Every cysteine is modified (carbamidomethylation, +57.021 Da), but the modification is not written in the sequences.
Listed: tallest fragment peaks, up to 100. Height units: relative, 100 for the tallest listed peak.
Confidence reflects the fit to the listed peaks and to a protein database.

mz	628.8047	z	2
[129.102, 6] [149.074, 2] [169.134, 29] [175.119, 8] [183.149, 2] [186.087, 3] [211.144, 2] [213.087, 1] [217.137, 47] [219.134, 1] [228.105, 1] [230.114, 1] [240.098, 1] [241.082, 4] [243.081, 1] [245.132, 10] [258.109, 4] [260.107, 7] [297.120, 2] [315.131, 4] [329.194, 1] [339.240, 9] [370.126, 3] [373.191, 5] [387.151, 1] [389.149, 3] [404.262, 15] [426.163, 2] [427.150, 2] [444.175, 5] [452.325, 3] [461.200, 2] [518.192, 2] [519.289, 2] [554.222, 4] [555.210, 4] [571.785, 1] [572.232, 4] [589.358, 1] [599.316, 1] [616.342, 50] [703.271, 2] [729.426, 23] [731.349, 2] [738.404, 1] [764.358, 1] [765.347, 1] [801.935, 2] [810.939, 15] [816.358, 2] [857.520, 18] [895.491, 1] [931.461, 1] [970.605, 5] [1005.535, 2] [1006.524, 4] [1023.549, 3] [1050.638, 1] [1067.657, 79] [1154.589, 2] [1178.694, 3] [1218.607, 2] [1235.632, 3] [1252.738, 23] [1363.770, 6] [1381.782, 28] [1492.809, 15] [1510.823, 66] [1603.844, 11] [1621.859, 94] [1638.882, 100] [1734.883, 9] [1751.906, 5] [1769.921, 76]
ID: NPNSIDTWPGR (confidence 90%)
Mods: none | Mass error: +0.2 ppm | Share of listed intensity explained: 2% | Cleavages seen: 5 of 10 | Source protein: Uroplakin-3b (Upk3b, Q80YF6) | Residues: 182-192 | Species: Mus musculus | Precursor neutral mass: 1255.595 Da | Residues the ladder does not order: P2-N3, S4-I5, D6-W8, P9-G10
Peak labels:
- y1, 175.12
- y3, 329.19
- y10++, 571.79
- y6, 731.35
- y8, 931.46

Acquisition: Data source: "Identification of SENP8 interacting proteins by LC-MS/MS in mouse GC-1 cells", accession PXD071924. Derived from Mus musculus. Sample details: strain: GC-1 spermatogonial cell line; material: cell lysate; genotype: Flag-SENP8 overexpression; extract: anti-Flag immunoprecipitation, in-gel digest. The protease here was trypsin. The mass spectrometer used for acquisition was Orbitrap Fusion Lumos. Multiply charged fragments may be listed at their singly charged m/z, since the data were charge-deconvoluted.